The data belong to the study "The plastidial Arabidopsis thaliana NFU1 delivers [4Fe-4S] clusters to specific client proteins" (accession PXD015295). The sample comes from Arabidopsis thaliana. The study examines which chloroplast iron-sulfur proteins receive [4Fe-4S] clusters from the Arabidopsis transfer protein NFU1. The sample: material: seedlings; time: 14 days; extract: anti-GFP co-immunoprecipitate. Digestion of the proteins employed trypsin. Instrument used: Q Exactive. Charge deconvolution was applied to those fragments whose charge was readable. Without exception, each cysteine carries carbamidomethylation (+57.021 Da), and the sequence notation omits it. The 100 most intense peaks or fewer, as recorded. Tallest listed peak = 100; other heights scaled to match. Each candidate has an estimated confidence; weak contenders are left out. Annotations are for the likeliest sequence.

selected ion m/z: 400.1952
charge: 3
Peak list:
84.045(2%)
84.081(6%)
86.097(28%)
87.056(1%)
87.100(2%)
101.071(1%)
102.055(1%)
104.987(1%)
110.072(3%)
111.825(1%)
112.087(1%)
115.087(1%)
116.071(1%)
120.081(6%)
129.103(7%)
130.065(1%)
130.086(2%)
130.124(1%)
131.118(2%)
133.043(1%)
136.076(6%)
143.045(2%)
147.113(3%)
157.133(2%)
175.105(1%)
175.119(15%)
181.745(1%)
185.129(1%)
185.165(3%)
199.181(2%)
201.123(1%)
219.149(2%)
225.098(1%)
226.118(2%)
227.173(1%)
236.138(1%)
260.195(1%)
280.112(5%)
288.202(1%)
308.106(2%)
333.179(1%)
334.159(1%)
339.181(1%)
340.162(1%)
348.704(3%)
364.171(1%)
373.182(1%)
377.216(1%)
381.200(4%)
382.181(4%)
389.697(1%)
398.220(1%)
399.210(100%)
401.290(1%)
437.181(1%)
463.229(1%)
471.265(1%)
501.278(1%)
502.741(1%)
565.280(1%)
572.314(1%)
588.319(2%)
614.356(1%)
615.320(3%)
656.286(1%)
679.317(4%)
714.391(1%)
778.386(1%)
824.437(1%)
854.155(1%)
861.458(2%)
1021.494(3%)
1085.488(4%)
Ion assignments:
175.119,y1
437.181,y3
565.280,y4
679.317,y5
340.162,y5(2+)
778.386,y6
389.697,y6(2+)
463.229,y7(2+)
1085.488,y8
501.278,y4-64
615.320,y5-64
714.391,y6-64
861.458,y7-64
373.182,b6-17(2+)
84.081,immonium K-17
86.097,immonium L/I
87.056,immonium N
112.087,immonium R-17
120.081,immonium F
133.043,immonium C(cam)
87.100,immonium L/I 13C
Sequence: ICFVNKM[Oxidation]DR
P(correct): 99%
Mods: oxidation on M7
Calculated monoisotopic mass: 1197.5634 Da
Precursor error: +0.3 ppm
Intensity explained: 31%
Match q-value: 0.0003
Observed mass: 1197.564 Da
Stretches of unproven order: M7-D8